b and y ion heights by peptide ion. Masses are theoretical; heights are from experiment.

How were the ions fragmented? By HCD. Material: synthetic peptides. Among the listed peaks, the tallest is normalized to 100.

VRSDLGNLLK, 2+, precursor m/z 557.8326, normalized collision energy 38
147.113 77% (y1)
256.177 6% (b2)
260.197 30% (y2)
286.164 3% (b5^2)
343.209 1% (b3)
371.696 2% (b7^2)
373.281 2% (y3)
428.238 2% (b8^2)
458.236 29% (b4)
544.345 2% (y5)
571.320 10% (b5)
628.341 26% (b6)
657.429 3% (y6)
742.384 100% (b7)
855.468 27% (b8)
968.552 3% (b9)

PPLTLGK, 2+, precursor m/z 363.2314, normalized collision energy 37
147.113 36% (y1)
195.113 6% (b2)
204.134 100% (y2)
308.197 11% (b3)
314.705 20% (y6^2)
317.218 50% (y3)
409.245 17% (b4)
418.266 64% (y4)
531.350 30% (y5)
628.403 36% (y6)

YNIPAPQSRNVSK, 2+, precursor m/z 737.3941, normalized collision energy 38
147.113 6% (y1)
234.145 5% (y2)
278.114 100% (b2)
391.198 2% (b3)
458.254 30% (y8^2)
493.773 6% (y9^2)
542.299 9% (y10^2)
690.389 7% (y6)
818.448 5% (y7)
915.501 34% (y8)
986.538 12% (y9)
1083.591 88% (y10)
1196.675 2% (y11)

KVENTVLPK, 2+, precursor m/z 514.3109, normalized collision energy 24
147.113 5% (y1)
228.171 9% (b2)
244.166 100% (y2)
336.190 1% (b6^2)
357.250 12% (y3)
392.732 2% (b7^2)
441.258 1% (b8^2)
450.263 1% (y8^2)
456.318 2% (y4)
557.366 2% (y5)
572.304 3% (b5)
784.456 67% (b7)
800.451 47% (y7)
881.509 1% (b8)
899.520 47% (y8)

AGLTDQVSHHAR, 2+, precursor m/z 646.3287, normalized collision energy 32
175.119 27% (y1)
242.150 19% (b3)
246.156 30% (y2)
343.198 15% (b4)
383.215 39% (y3)
417.720 12% (y7^2)
458.225 12% (b5)
475.234 14% (y8^2)
520.274 32% (y4)
525.757 49% (y9^2)
582.299 19% (y10^2)
586.283 10% (b6)
607.306 100% (y5)
610.810 20% (y11^2)
685.352 6% (b7)
706.374 49% (y6)
834.433 43% (y7)
909.442 6% (b9)
949.460 56% (y8)
1046.501 8% (b10)
1050.508 44% (y9)
1117.538 8% (b11)

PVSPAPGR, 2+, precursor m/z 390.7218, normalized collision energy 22
175.119 4% (y1)
197.128 37% (b2)
284.160 23% (b3)
292.661 10% (y6^2)
329.193 3% (y3)
400.230 2% (y4)
497.283 41% (y5)
584.315 100% (y6)
683.383 14% (y7)

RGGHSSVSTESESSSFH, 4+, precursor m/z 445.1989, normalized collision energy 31
156.077 100% (y1)
204.609 3% (b4^2)
214.130 1% (b2)
248.125 5% (b5^2)
271.151 1% (b3)
291.641 18% (b6^2)
303.145 15% (y2)
341.175 24% (b7^2)
384.691 18% (b8^2)
390.177 19% (y3)
408.210 10% (b4)
435.215 9% (b9^2)
477.209 22% (y4)
495.242 4% (b5)
499.736 13% (b10^2)
543.252 6% (b11^2)
564.241 45% (y5)
582.274 9% (b6)
681.343 15% (b7)
693.284 5% (y6)
768.375 6% (b8)
780.316 5% (y7)
869.422 3% (b9)